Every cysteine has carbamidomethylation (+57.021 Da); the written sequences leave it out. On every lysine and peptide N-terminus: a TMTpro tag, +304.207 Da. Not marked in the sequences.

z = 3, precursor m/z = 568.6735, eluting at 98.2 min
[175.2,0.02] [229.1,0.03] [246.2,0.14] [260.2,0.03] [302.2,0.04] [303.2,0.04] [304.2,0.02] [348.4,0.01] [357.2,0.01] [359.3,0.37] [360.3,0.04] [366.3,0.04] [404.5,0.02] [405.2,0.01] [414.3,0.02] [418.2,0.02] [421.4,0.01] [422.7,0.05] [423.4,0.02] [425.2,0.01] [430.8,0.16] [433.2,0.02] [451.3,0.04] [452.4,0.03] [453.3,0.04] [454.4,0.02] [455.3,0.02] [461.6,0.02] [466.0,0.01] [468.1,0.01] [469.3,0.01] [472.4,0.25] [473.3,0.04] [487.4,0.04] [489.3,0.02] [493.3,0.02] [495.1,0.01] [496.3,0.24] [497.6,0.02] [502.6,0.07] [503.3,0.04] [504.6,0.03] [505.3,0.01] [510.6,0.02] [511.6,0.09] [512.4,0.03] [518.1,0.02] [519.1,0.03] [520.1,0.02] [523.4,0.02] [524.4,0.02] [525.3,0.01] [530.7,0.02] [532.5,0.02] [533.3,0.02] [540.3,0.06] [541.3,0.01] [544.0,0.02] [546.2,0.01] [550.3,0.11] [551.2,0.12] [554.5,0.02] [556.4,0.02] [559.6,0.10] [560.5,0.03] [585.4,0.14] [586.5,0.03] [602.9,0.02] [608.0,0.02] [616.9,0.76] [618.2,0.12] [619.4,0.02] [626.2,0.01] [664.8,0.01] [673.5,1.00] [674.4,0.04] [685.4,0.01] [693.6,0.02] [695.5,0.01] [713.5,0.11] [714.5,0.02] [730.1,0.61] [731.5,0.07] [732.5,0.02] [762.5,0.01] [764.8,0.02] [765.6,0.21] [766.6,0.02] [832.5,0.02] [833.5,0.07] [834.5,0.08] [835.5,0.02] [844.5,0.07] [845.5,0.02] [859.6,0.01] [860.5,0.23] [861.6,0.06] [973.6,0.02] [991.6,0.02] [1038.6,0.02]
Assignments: y(1)+ 175.2; y(2)+ 246.2; y(3)+ 359.3; y(4)+ 472.4; y(5)+ 585.4; y(6)+ 713.5; y(7)+ 844.5; y(9)++ 544.0; b(4)+ 731.5; b(5)+ 860.5; b(5)++ 430.8; b(6)+ 991.6; b(6)++ 496.3; b(8)++ 616.9; b(9)++ 673.5; b(10)++ 730.1; b(11)++ 765.6; y(2)-NH3+ 229.1; y(4)-NH3+ 455.3; b(7)-H2O++ 551.2; a(5)+ 832.5; y(3)+ M+1 360.3; y(4)+ M+1 473.3; y(5)+ M+1 586.5; y(6)+ M+1 714.5; b(4)+ M+1 732.5; y(7)+ M+1 845.5; b(5)+ M+1 861.6
What it could be: {"IAELEMQLLLAR": 0.99}
Modifications: only the fixed ones
Backbone bonds with an ion: 9 of 11
Protein's organism: Homo sapiens
Precursor neutral mass: 1702.999 Da
Stretches of unproven order: I1-E3

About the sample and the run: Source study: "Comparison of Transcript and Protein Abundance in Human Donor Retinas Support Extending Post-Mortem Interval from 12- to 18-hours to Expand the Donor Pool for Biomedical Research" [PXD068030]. Species: Homo sapiens. The peptides result from digestion with trypsin. Precursors were fragmented using CID; instrument: Orbitrap Eclipse. Fragments were measured at unit resolution, so match them within 0.5 m/z.